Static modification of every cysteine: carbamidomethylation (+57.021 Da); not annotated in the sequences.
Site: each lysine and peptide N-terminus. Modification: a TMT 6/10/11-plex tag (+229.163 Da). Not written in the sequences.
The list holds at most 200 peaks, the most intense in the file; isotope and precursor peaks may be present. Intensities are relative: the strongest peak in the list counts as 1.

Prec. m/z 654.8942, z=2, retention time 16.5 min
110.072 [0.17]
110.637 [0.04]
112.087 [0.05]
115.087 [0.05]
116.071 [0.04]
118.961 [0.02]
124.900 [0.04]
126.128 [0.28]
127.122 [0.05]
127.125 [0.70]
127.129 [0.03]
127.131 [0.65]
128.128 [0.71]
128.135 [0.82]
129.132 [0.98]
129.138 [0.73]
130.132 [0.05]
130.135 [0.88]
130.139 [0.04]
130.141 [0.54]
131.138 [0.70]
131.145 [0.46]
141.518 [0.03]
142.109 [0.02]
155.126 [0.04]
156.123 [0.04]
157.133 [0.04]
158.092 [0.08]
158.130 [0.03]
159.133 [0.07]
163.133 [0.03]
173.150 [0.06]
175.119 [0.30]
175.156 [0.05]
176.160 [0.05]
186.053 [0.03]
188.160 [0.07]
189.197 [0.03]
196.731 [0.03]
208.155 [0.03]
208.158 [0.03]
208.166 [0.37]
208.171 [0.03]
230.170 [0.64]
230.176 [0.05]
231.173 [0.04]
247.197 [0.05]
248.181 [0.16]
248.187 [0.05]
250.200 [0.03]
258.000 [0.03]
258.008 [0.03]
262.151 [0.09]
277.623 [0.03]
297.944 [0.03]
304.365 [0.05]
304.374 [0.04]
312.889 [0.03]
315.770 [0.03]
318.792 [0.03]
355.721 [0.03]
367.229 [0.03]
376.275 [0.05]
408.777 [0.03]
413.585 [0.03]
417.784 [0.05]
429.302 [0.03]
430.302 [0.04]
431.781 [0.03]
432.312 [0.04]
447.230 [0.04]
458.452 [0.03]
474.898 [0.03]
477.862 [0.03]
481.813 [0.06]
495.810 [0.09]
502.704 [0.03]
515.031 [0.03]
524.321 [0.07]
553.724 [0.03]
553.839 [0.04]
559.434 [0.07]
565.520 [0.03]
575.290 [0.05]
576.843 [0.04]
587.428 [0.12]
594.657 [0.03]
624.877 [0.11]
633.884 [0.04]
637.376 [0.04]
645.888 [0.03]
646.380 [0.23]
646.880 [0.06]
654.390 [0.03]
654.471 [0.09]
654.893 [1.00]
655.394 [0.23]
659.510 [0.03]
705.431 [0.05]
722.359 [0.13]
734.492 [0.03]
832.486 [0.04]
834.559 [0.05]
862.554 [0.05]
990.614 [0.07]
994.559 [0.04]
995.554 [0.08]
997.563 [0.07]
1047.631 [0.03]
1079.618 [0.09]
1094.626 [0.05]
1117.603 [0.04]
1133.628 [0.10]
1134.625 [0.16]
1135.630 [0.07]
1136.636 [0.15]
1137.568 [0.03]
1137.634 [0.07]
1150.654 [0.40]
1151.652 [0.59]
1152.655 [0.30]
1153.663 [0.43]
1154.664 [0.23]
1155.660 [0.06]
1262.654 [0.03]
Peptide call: KFGAQGSR
Confidence: fairly confident, 95%
Elemental formula: C52[13C]8H99N15[15N]2O15
Calculated mass: 1307.7716 Da
Intensity explained: 64%
Bond coverage: 6 of 7
Species: Homo sapiens
Neutral mass: 1307.774 Da
Order taken from the database: G3-A4
Interpreted peaks:
112.09	Imm-R-NH3
126.13	reporter
127.12	reporter
127.13	reporter
127.13	reporter
127.13	reporter
128.13	reporter
128.14	reporter
129.13	reporter
129.14	reporter
130.13	reporter
130.14	reporter
130.14	reporter
130.14	reporter
131.14	reporter
131.15	reporter
158.09	y1-NH3
175.12	y1
230.17	cleaved tag
231.17	cleaved tag isotope
262.15	y2
431.78	b4++
447.23	y4
495.81	b5++
524.32	b6++
559.43	a1
575.29	y6
587.43	b1
645.89	p-H2O++
646.38	p-NH3++
646.88	p-NH3++ isotope
654.89	p++
655.39	p++ isotope
722.36	y7
734.49	b2
834.56	a4
862.55	b4
990.61	b5
1047.63	b6

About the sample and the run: This sample is of Homo sapiens origin. Conditions of this sample: run type: fraction series; material: cells; fraction: 8. The protease used was trypsin. Mass spectrometer: Q Exactive HF. Fragmentation method: HCD.